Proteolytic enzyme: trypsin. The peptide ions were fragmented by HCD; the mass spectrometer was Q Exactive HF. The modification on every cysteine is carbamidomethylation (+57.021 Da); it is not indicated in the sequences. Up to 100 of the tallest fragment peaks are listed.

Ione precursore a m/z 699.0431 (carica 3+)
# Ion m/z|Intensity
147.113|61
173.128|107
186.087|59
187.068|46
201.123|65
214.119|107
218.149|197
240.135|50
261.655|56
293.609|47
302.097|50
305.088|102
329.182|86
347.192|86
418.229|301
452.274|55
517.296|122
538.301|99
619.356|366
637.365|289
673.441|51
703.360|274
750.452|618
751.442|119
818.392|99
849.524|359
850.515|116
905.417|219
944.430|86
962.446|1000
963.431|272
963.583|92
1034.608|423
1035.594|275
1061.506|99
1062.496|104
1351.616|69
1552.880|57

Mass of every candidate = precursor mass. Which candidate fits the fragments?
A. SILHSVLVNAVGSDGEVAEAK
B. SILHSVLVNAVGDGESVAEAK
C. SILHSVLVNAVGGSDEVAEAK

Selected: A, SILHSVLVNAVGSDGEVAEAK. Matched b and y ions stand at 16 for A, 14 for B and 14 for C.

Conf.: firm
Annotated peaks: 147.113 is y1, 173.128 is a2, 186.087 is internal NA, 201.123 is b2, 214.119 is internal VN, 218.149 is y2, 302.097 is internal DGE, 329.182 is y3-H2O, 347.192 is y3, 418.229 is y4, 517.296 is y5, 538.301 is b5, 619.356 is b6-H2O, 637.365 is b6, 703.360 is y7, 750.452 is b7, 818.392 is y8, 849.524 is b8, 905.417 is y9, 944.430 is y10-H2O, 962.446 is y10, 1034.608 is b10, 1061.506 is y11